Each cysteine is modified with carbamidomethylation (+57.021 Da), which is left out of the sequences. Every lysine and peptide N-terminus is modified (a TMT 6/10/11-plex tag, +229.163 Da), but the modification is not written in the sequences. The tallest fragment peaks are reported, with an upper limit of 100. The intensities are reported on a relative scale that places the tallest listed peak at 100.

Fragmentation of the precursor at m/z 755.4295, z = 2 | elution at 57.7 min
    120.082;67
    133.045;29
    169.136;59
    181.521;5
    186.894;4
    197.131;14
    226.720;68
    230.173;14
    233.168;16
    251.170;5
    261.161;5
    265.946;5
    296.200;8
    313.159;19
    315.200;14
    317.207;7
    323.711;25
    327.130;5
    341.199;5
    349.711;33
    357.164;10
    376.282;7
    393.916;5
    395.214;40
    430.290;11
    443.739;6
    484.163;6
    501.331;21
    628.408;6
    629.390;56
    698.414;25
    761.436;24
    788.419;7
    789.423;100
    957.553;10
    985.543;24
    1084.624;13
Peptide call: SIAQCPVVLFF [99%]
PTMs: only the fixed ones
Monoisotopic mass: 1508.8264 Da
Matched intensity: 65%
Source protein: (thale cress) hypothetical protein (At5g07900, A0A178URH7)
Residues: 331-341
Organism: Arabidopsis thaliana
Measured neutral mass: 1508.844 Da
Cleavage: one end was not made by the enzyme
Assigned peaks: 313.159 is y2+, 317.207 is b1+, 430.290 is b2+, 501.331 is b3+, 629.390 is b4+, 789.423 is b5+, 985.543 is b7+, 1084.624 is b8+, 761.436 is a5+, 957.553 is a7+, 169.136 is internal-PV-CO, 197.131 is internal-PV, 233.168 is internal-LF-CO, 261.161 is internal-LF, 296.200 is internal-PVV, 357.164 is internal-CPV, 120.082 is Imm-F, 133.045 is Imm-C(cam), 230.173 is intact tag

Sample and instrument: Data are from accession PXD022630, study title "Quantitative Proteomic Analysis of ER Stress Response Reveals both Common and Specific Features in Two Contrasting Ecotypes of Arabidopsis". Taxon: Arabidopsis thaliana. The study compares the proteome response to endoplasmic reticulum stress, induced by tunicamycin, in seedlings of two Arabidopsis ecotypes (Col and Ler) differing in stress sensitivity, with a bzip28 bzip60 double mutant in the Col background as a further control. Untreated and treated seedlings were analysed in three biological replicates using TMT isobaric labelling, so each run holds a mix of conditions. Sample conditions: material: whole seedlings. The sample was digested using trypsin. The mass spectrometer used was Q Exactive, with HCD as the fragmentation method.